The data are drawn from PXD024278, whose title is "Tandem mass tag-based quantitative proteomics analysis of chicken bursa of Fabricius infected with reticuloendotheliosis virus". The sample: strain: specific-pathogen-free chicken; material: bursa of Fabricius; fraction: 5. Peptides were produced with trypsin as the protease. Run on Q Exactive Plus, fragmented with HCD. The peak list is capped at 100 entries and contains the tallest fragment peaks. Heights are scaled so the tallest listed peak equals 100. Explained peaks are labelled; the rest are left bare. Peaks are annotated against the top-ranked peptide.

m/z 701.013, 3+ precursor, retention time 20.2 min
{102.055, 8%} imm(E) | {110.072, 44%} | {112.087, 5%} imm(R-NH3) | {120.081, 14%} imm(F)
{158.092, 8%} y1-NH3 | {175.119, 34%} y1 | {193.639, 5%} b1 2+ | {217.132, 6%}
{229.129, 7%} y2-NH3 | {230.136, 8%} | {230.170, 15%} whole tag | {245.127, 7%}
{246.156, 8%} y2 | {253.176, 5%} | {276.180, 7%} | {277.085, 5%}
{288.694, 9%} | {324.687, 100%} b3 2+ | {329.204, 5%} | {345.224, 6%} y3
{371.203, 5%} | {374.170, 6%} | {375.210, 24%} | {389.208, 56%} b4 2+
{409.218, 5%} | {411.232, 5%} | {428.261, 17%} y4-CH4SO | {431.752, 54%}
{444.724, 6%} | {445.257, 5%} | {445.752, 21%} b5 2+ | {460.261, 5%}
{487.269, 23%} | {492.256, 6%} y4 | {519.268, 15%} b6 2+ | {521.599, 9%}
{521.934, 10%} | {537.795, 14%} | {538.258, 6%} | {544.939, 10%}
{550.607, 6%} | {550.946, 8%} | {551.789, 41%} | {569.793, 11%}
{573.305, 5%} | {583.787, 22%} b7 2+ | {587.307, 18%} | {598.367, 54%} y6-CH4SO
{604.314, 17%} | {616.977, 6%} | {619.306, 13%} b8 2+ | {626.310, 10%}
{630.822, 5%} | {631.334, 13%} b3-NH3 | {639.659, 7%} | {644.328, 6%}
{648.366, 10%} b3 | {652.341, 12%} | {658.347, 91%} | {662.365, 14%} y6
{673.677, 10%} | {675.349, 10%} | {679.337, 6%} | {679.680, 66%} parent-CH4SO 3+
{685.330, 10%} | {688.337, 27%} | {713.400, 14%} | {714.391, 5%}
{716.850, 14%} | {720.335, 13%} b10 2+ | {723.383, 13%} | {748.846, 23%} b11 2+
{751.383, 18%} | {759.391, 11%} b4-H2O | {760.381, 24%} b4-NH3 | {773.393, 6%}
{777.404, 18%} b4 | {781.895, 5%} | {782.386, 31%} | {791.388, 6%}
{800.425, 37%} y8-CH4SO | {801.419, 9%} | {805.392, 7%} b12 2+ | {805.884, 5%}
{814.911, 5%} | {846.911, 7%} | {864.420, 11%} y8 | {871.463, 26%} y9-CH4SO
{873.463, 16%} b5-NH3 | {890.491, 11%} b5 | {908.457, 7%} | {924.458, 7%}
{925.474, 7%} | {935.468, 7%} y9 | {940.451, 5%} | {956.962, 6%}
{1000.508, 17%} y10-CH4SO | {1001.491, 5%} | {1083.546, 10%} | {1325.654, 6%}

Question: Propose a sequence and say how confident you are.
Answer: {"(+229.16)-RFDEIM(+15.99)EASDGIM(+15.99)VAR": "99%"}

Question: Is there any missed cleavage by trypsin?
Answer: The chain stayed uncut after R1, which makes 1.

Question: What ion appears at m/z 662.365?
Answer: The peak at m/z 662.365 is the ion y6, which here means the last 6 residues (GIMVAR), charge 1+.

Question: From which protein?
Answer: Pyruvate kinase PKM (PKM, P00548), residues 278 to 293 (not unique: other genes encoding it, 1).